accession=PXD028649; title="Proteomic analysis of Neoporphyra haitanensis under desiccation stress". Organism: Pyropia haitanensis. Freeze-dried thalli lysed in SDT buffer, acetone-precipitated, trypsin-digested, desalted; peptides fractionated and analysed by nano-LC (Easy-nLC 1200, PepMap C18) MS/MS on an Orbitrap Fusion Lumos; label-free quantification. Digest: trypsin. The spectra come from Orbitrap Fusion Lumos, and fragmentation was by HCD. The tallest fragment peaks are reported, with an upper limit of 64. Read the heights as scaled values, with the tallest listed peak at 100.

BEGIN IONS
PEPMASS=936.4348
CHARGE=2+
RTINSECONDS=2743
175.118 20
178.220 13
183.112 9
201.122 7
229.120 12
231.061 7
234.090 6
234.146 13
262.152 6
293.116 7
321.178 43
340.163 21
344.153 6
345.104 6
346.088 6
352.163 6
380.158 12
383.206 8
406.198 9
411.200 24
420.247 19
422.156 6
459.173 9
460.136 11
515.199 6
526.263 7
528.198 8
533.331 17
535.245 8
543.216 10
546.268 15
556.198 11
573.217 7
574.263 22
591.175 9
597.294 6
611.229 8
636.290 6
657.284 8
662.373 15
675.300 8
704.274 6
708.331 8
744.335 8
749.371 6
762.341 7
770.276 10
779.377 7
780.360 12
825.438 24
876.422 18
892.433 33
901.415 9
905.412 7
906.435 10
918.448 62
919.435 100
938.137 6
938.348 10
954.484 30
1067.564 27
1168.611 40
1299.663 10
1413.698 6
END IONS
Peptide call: IDDDNMTLEYELVSSK, probability 99%
Monoisotopic mass: 1870.8506 Da; Precursor mass error: +2.4 ppm; Explained intensity: 36%; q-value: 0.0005; Measured neutral mass: 1870.855 Da
Marked peaks: 201.122 = a2 | 229.120 = b2 | 234.146 = y2 | 321.178 = y3 | 345.104 = int(DDN) | 346.088 = int(DDD) | 406.198 = int(LEY) | 420.247 = y4 | 422.156 = int(EYE) | 459.173 = b4 | 460.136 = int(DDDN) | 533.331 = y5 | 535.245 = int(LEYE) | 573.217 = b5 | 662.373 = y6 | 825.438 = y7 | 954.484 = y8 | 1067.564 = y9 | 1168.611 = y10 | 1299.663 = y11 | 1413.698 = y12